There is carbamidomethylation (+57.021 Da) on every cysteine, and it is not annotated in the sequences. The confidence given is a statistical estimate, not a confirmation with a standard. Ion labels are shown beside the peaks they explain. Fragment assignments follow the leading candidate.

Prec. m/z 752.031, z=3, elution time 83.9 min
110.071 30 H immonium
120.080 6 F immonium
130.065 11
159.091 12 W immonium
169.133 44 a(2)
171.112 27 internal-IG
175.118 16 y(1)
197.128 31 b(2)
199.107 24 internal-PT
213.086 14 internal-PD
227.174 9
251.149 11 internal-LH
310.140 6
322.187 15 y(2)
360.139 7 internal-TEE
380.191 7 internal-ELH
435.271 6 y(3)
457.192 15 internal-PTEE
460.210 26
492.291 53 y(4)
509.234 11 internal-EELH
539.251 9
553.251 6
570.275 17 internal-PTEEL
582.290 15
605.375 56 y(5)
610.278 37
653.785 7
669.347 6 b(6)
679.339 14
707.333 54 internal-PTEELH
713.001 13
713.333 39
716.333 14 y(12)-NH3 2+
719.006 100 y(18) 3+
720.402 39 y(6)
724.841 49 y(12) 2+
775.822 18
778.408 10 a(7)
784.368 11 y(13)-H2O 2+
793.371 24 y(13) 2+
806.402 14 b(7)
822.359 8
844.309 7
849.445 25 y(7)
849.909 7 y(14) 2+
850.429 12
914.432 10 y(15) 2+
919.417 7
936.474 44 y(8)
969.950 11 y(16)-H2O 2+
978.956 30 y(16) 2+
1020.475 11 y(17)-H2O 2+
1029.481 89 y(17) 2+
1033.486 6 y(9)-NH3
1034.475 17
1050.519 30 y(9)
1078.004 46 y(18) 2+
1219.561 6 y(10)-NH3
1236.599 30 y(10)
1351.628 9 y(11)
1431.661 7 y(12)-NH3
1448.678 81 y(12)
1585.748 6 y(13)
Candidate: VPTEELHPDWNSEDIGIFR - high
Mods: none
Bond coverage: 18 of 18
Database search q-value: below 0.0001
Protein: Uncharacterized protein (Mp_6g12820, A0AAF6BRE8)
Location: 185-203
Taxon: Marchantia polymorpha
Measured neutral mass: 2253.071 Da

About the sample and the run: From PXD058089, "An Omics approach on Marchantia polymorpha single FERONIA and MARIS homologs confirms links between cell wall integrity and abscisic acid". Species: Marchantia polymorpha. The sample: run type: fraction series; material: thallus with rhizoids; pooled conditions: Tak-1, Tak-2, Mpfer-1, Mpmri-1; extract: strong cation exchange fractionation; fraction: SCX fraction 8. Proteins were proteolysed with trypsin. Acquisition details: instrument Q Exactive Plus, fragmentation HCD.